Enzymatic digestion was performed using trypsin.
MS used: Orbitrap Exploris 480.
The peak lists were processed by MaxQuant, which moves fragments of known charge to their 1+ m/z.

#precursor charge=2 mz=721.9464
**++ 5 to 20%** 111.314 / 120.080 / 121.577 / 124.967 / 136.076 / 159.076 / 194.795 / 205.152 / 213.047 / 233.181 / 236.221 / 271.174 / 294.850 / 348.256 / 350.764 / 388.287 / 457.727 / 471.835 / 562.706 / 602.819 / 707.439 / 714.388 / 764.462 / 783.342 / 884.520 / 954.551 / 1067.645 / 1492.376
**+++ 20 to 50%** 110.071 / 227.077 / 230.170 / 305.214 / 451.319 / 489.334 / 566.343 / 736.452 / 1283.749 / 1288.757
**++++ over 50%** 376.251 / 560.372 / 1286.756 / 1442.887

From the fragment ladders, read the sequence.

Since the precursor at m/z 721.9464 has charge 2+, its neutral mass is 1441.878 Da.

The y series is read from the C-terminus and starts from water plus a proton (19.018):
y1 451.319: +432.301 = K(+304.21)
y2 566.343: +115.024 = D
y4 736.452: +170.109 = perhaps A + V, or G + L/I (order unknown)
y6 954.551: +218.099 = perhaps A + F (order unknown)
y7 1067.645: +113.094 = L/I
Whole peptide (MH+) minus the last y ion: 375.24 = A with the terminal +304.21

The b ladder begins at 1.007 (a proton) and is read from the N-terminus:
b1 376.251: +375.244 = A with the terminal +304.21
b2 489.334: +113.083 = L/I
b3 560.372: +71.038 = A
b4 707.439: +147.067 = F
b5 764.462: +57.023 = G
Spacing between the final b ion and MH+ minus water: 660.41 = an open gap

Given the precursor mass, the b ion at 764.462 and the y ion at 566.343 break bonds that are 113.09 apart: L/I

The peptide that matches is [TMTpro]-ALAFGLDK[TMTpro], with a calculated mass of 1441.879 Da. The mass differences alone cannot distinguish L from I.

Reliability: near certain, 99%
Fragment ions: 120.080 -> immonium F, 305.214 -> tag ion, 348.256 -> a1, 376.251 -> b1, 451.319 -> y1, 489.334 -> b2, 560.372 -> b3, 566.343 -> y2, 707.439 -> b4, 736.452 -> y4, 764.462 -> b5, 954.551 -> y6, 1067.645 -> y7, 1442.887 -> p